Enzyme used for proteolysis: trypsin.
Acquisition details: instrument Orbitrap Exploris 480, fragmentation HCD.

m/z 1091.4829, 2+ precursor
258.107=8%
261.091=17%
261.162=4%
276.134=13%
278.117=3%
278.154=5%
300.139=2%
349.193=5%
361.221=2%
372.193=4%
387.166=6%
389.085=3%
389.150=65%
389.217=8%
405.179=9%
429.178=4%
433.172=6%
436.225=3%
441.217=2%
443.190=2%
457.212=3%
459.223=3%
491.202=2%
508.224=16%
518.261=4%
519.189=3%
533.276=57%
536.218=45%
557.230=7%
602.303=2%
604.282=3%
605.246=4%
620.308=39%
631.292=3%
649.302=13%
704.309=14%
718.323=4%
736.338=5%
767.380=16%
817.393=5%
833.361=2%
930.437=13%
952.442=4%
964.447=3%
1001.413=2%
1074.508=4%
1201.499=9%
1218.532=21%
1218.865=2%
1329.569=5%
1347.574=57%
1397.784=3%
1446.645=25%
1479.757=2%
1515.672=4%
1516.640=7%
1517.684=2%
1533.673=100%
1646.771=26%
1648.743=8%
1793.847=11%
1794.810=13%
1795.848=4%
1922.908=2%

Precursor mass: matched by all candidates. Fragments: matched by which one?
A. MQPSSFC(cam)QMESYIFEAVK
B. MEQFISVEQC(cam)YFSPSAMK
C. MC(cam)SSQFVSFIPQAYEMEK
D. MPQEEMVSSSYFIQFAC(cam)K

Chosen: B (MEQFISVEQC(cam)YFSPSAMK). Matching b and y ions: 0 for A, 18 for B, 0 for C and 0 for D.

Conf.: 0.99
Peak identities: y13 1533.67; b3 389.15; y5 533.28; y11 1347.57; b4 536.22; y6 620.31; y14 1646.77; y12 1446.65; y10 1218.53; b2 261.09; a4 508.22; y7 767.38; y8 930.44; b5 649.30; int(QF) 276.13; int(EQF) 405.18; y10-17 1201.50; int(EQ) 258.11; int(QFI) 389.22; y13-17 1516.64; int(EQF-18) 387.17; b6 736.34; y2 278.15; y11-18 1329.57; y3 349.19; b7-18 817.39; b6-18 718.32; int(EQFI) 518.26; y13-18 1515.67; y16-18(2+) 952.44; int(FI) 261.16; y4 436.23; b5-18 631.29; b8 964.45; b4-17 519.19; y6-18 602.30